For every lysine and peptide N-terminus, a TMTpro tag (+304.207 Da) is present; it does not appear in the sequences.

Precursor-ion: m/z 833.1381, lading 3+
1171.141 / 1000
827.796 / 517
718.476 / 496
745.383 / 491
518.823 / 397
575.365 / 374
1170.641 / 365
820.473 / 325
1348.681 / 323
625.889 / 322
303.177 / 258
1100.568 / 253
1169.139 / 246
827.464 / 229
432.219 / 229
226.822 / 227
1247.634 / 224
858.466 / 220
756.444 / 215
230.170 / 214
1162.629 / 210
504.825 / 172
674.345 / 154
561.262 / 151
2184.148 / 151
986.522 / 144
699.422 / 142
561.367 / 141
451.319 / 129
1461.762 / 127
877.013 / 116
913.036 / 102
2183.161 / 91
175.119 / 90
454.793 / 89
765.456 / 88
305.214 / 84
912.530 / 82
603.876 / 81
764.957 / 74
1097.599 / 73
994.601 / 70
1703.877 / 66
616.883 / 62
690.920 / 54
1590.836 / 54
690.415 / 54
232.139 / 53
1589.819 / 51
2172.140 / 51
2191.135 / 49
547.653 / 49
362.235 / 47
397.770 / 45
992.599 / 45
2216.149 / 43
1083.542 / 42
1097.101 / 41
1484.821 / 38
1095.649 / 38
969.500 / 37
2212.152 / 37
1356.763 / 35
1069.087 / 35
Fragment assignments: 827.796 (prec-NH3^3+i); 745.383 (y7); 518.823 (b4^2); 575.365 (b5^2); 820.473 (b9^2); 1348.681 (y12); 625.889 (b6^2); 303.177 (y3); 1100.568 (y10); 827.464 (prec-NH3^3); 432.219 (y4); 1247.634 (y11); 858.466 (y8); 756.444 (b8^2); 674.345 (y6); 561.262 (y5); 986.522 (y9); 699.422 (b7^2); 1461.762 (y13); 877.013 (b10^2); 913.036 (b11^2+i); 175.119 (y1); 454.793 (b3^2); 305.214 (whole tag); 912.530 (b11^2); 1703.877 (y15); 616.883 (b6-H2O^2); 690.920 (b7-H2O^2+i); 690.415 (b7-H2O^2); 232.139 (y2); 1589.819 (y14); 362.235 (b1); 397.770 (b2^2); 1083.542 (y10-NH3); 969.500 (y9-NH3)
Likeliest peptide: GKNQLTFNQIALEEAGR
Est. probability: 99%
Mods: only the fixed ones
Formula: C97[13C]14H183N27[15N]4O33
Error: -0.8 ppm
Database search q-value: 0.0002
Order not fixed by the main ion series: none

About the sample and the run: The proteins underwent trypsin digestion. Data were collected on Orbitrap Fusion Lumos.